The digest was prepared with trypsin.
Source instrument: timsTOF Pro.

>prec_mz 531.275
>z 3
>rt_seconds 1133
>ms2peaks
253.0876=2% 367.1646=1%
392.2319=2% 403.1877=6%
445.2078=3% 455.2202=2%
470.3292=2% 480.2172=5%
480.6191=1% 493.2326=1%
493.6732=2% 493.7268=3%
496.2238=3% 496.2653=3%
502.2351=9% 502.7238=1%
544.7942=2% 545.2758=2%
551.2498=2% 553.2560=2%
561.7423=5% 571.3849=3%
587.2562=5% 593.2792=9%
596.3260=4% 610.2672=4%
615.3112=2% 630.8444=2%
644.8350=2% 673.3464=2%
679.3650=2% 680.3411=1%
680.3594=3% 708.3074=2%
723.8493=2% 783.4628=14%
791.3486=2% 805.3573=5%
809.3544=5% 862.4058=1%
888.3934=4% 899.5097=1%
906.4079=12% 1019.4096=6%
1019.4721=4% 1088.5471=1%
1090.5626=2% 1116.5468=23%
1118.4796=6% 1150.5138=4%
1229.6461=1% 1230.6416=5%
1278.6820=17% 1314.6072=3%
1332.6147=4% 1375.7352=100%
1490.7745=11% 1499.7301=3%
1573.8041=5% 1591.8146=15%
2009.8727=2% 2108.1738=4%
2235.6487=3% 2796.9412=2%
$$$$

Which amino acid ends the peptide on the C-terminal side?
Lysine, K.

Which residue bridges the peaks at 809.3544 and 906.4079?
Peak-to-peak difference 97.0535; matches proline (P), residue mass 97.0528.

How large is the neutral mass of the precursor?
Result 1590.803 Da; calc: (m/z − 1.00728) × 3.

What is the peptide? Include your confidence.
TDPSHRDPDTPIIK (confidence 99%)

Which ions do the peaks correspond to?
392.2319 is y7++, 470.3292 is y4, 496.2238 is internal SHRD, 561.7423 is b10++, 571.3849 is y5, 593.2792 is internal PSHRD, 596.3260 is y10++, 610.2672 is b11++, 630.8444 is y11-H2O++, 679.3650 is y12-H2O++, 783.4628 is y7, 791.3486 is b7-H2O, 809.3544 is b7, 888.3934 is b8-H2O, 906.4079 is b8, 1278.6820 is y11, 1314.6072 is b12-H2O, 1332.6147 is b12, 1375.7352 is y12, 1490.7745 is y13, 1591.8146 is precursor

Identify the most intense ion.
The ion y12 accounts for m/z 1375.7352: the last 12 residues (PSHRDPDTPIIK), charge 1+.

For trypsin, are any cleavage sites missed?
1, namely after R6.

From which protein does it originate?
HP domain-containing protein (EDS130_LOCUS15516, A0A814HQF1, Adineta ricciae), residues 754 to 767; it is shared, with other genes numbering 8.

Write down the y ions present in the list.
y4, y5, y7, y10, y11, y12 and y13.